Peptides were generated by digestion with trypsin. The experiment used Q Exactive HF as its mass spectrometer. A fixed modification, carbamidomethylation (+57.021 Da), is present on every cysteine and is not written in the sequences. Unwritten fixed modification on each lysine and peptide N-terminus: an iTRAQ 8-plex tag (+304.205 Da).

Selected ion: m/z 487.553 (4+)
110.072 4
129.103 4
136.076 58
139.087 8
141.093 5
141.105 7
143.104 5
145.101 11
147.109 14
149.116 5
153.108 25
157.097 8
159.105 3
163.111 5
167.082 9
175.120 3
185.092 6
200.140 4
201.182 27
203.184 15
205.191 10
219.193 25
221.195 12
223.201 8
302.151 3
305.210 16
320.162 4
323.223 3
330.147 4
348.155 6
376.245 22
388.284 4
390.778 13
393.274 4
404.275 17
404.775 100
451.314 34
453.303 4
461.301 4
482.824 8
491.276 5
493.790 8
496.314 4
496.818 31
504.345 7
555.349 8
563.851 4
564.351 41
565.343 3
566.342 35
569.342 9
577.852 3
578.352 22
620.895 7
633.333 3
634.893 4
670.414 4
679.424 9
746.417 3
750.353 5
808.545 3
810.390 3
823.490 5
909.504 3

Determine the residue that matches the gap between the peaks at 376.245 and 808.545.
Delta = 432.300; match: lysine (K) with an iTRAQ 8-plex tag (residue mass 432.300).

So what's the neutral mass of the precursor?
Applying (m/z − 1.00728) × 4 yields 1946.183 Da.

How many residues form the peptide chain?
Length: 9 residues.

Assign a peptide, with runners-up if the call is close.
AKPSYLIDK (0.99)

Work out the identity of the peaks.
451.31 -> y_1+; 566.34 -> y_2+; 679.42 -> y_3+; 376.25 -> b_1+; 808.55 -> b_2+; 404.78 -> b_2++; 453.30 -> b_3++; 496.82 -> b_4++; 578.35 -> b_5++; 634.89 -> b_6++; 569.34 -> b_5-H2O++; 157.10 -> int PS-CO; 167.08 -> int PS-H2O; 185.09 -> int PS; 348.16 -> int PSY; 136.08 -> immonium Y; 305.21 -> cleaved tag

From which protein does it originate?
Nck-associated protein 1 (NCKAP1, A0A452E1J8), residues 49 to 57; the same sequence is also encoded elsewhere (other genes: 2).

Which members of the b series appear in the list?
b1, b2, b3, b4, b5 and b6.

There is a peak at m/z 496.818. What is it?
The ion b_4++ accounts for m/z 496.818: the first 4 residues (AKPS), charge 2+.